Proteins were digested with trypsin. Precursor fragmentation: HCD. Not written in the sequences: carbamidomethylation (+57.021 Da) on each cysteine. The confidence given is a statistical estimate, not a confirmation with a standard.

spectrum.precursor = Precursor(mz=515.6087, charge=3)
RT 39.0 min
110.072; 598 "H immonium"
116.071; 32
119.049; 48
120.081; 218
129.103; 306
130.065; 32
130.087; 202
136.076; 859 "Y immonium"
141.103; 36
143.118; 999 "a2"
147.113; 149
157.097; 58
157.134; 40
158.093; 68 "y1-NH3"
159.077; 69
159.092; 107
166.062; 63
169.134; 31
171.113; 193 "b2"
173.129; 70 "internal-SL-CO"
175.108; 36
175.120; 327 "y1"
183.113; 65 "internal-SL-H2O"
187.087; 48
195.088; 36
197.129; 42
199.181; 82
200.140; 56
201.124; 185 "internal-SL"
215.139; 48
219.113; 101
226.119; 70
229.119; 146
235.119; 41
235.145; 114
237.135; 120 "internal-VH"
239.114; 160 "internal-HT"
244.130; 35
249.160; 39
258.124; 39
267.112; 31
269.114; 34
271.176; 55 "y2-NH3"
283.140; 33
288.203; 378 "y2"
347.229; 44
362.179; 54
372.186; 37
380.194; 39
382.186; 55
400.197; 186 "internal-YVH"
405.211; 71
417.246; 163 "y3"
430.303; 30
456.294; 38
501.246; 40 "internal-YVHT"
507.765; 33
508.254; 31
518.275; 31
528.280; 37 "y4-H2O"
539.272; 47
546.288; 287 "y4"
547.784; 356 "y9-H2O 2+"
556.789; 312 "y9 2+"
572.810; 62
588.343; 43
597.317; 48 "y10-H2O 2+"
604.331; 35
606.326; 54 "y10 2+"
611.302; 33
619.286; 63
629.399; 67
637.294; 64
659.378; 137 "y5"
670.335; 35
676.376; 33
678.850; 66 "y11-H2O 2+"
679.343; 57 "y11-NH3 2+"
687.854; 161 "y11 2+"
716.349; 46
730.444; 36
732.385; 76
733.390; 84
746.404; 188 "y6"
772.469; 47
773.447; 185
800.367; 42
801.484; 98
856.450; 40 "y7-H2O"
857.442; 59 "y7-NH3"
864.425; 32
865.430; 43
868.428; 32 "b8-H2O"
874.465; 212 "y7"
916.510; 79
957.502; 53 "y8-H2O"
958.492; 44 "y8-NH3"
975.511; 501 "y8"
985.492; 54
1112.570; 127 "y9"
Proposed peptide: GLYVHTQSLEELR
Probability: 99%
Modified residues: none
Chemical formula: C68H109N19O22
Calculated monoisotopic mass: 1543.7995 Da
Mass error: +3.1 ppm
Precursor neutral mass: 1543.804 Da